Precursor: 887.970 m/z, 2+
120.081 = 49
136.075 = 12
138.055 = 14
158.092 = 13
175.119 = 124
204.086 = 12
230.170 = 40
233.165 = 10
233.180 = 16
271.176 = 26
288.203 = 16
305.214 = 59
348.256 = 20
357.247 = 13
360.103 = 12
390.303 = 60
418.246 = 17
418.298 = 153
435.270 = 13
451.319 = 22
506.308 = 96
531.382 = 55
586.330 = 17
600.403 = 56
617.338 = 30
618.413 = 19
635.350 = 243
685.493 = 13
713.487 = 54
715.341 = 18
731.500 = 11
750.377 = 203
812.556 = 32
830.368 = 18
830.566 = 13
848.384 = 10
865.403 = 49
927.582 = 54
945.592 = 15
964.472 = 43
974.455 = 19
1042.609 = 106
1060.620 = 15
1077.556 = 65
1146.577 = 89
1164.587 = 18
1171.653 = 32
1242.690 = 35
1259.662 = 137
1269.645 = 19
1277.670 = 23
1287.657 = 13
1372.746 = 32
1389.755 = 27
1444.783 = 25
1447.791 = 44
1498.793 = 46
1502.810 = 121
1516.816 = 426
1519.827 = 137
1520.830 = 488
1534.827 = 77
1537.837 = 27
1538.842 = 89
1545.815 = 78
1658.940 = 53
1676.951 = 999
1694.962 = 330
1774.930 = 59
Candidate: [TMTpro]-LLS[Phospho]LVDDEAFIR 99%
Modifications: a TMTpro tag on the N-terminus and phosphorylation on S3 | Calculated monoisotopic mass: 1773.9239 Da | From protein: Glycogen phosphorylase, brain form (Pygb, P53534) | Taxon: Rattus norvegicus | Measured neutral mass: 1773.925 Da
Peak assignments: 120.081 -> imm(F) | 158.092 -> y1-NH3 | 175.119 -> y1 | 271.176 -> y2-NH3 | 288.203 -> y2 | 305.214 -> whole tag | 360.103 -> int. DDE | 390.303 -> a1 | 418.246 -> y3-NH3 | 418.298 -> b1 | 435.270 -> y3 | 506.308 -> y4 | 531.382 -> b2 | 600.403 -> b3-H3PO4 | 617.338 -> y5-H2O | 635.350 -> y5 | 713.487 -> b4-H3PO4 | 750.377 -> y6 | 812.556 -> b5-H3PO4 | 848.384 -> y7-NH3 | 865.403 -> y7 | 927.582 -> b6-H3PO4 | 964.472 -> y8 | 1042.609 -> b7-H3PO4 | 1077.556 -> y9 | 1146.577 -> y10-H3PO4 | 1171.653 -> b8-H3PO4 | 1242.690 -> b9-H3PO4 | 1259.662 -> y11-H3PO4 | 1389.755 -> b10-H3PO4 | 1774.930 -> prec

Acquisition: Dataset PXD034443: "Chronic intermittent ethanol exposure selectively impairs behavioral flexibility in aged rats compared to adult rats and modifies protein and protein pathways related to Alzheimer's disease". The biological material was derived from Rattus norvegicus. The sample: material: hippocampus; time: aged (70 weeks old at start); extract: phosphopeptide enrichment; tmt mix: ethanol gavage and water gavage rats; fraction: 4. The proteins underwent trypsin digestion. The peptides were measured on Q Exactive HF.